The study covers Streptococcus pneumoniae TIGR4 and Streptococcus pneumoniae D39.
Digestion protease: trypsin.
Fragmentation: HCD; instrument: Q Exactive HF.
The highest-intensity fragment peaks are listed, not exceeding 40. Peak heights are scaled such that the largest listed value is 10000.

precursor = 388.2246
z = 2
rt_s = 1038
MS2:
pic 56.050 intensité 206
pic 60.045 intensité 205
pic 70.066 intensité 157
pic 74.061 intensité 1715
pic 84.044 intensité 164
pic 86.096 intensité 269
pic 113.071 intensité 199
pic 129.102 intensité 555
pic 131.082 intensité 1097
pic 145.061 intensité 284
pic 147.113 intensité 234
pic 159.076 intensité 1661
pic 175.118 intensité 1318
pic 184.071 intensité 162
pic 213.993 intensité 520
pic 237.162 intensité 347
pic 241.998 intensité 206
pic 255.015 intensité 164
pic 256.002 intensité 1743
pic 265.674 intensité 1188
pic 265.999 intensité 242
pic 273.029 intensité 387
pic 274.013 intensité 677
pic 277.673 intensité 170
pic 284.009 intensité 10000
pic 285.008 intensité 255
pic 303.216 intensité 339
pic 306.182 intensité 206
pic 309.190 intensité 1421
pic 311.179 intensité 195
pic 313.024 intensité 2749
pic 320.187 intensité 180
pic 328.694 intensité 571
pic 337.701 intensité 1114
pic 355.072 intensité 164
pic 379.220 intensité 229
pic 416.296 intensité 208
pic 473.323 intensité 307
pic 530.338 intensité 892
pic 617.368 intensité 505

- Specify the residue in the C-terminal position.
  Arginine (R).

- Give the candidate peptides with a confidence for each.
  TGSGGLKR
Confidence: confident

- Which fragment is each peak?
  imm(S) (60.045) | a1 (74.061) | imm(L/I) (86.096) | a2 (131.082) | b2 (159.076) | y1 (175.118) | y4++ (237.162) | y5++ (265.674) | y2 (303.216) | y6++ (309.190) | y7-H2O++ (328.694) | y7++ (337.701) | parent-H2O++ (379.220) | y3 (416.296) | y4 (473.323) | y5 (530.338) | y6 (617.368)

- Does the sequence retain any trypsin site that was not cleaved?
  1, located after K7.

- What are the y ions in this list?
  y1, y2, y3, y4, y5, y6 and y7.